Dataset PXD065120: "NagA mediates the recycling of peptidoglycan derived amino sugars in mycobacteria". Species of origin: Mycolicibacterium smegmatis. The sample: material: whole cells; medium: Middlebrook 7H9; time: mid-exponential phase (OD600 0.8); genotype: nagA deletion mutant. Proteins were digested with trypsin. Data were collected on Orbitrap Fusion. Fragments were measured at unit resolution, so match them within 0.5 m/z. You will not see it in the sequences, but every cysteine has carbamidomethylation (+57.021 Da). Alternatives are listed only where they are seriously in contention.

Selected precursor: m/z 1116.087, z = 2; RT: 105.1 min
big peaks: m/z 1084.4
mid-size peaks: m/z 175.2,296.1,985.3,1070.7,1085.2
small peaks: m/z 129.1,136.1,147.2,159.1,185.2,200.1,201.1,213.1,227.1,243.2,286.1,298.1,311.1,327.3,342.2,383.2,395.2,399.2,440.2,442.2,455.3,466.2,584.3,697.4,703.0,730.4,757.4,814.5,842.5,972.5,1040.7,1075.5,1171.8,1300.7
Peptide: FANLEVSAVEEAGALGAATLAAR (weak, 60%)
Measured neutral mass: 2230.159 Da
Fragment assignments:
  175.2 y1
  201.1 b2-H2O
  584.3 y6-H2O
  730.4 y8
  814.5 b8-H2O